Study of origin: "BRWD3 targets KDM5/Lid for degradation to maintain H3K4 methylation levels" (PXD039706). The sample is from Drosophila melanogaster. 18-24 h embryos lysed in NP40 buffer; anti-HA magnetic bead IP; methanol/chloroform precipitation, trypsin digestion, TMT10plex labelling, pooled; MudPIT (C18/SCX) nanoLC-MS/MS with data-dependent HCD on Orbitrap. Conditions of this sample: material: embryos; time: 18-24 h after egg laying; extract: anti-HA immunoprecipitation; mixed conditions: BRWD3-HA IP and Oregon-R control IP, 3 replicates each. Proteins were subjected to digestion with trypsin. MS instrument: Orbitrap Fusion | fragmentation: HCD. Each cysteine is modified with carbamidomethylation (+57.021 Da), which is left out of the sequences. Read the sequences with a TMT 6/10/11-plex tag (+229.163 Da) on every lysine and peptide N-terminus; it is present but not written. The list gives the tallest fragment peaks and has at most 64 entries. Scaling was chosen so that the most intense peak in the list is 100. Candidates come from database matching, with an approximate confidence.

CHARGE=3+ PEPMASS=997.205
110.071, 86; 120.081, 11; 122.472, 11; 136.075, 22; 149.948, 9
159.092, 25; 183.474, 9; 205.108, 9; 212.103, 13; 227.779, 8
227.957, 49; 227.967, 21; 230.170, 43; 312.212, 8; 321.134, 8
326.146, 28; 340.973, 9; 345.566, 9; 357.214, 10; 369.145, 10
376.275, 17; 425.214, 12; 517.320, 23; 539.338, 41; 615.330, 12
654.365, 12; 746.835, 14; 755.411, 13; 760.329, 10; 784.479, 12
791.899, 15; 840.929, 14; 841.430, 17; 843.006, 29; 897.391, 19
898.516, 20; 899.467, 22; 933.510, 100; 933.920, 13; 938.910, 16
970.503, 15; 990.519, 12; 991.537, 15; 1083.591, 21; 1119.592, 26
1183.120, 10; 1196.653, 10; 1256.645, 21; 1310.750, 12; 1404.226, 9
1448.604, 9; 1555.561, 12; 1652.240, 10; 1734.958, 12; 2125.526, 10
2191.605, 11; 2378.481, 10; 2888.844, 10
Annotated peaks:
| m/z | ion |
|---|---|
| 376.275 | y1 |
| 539.338 | y2 |
| 654.365 | y3 |
| 755.411 | y4 |
| 899.467 | y6 |
| 970.503 | y7 |
| 1083.591 | y8 |
| 517.320 | b3 |
| 933.510 | b7 |
| 1119.592 | b8 |
| 1256.645 | b9 |
| 840.929 | b13^2 |
| 991.537 | p-NH3^3 |
| 212.103 | internal PN |
| 326.146 | internal PNN |
| 425.214 | internal PNNV |
| 110.071 | H immonium |
| 136.075 | Y immonium |
| 159.092 | W immonium |
| 230.170 | tag ion |
| 841.430 | b13^2 M+1 |
Proposed peptide: STVTSLDWHPNNVLLLAGSTDYK
Posterior probability: 99%
Could also be: none close
Matched intensity: 55%
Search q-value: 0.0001
Protein's organism: Drosophila melanogaster
Neutral mass: 2988.593 Da
Order not shown by the fragments: S1-V3, T4-D7, P10-V13, G18-S19